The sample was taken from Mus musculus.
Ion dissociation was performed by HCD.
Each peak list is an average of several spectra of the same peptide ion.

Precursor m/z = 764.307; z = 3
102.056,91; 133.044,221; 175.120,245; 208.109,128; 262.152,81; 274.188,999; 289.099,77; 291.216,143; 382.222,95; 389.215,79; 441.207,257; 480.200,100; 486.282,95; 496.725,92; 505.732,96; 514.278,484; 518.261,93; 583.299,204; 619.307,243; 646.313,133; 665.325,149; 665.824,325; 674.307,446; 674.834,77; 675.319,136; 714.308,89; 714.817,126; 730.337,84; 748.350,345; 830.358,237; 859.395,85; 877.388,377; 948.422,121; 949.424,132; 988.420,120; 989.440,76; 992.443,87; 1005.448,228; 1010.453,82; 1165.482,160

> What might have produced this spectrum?
(+144.10)-SGPQC(+57.02)SS(+79.97)PTC(+57.02)QEETEDVR (0.85); or (+144.10)-SGPQC(+57.02)S(+79.97)SPTC(+57.02)QEETEDVR (0.10)
The peaks do not settle the modification site.

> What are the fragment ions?
274.188 = y2 | 514.278 = b4 | 674.307 = b5 | 877.388 = y7 | 748.350 = y6 | 175.120 = y1 | 619.307 = y5 | 830.358 = b7-H3PO4 | 1005.448 = y8 | 133.044 = imm(C(cam)) | 1165.482 = y9 | 675.319 = b5 iso1 | 646.313 = a5 | 988.420 = y8-NH3 | 486.282 = a4 | 518.261 = y4 | 102.056 = imm(E) | 730.337 = y6-H2O | 389.215 = y3 | 289.099 = internal QC(+57.02) | 989.440 = y8-NH3 iso1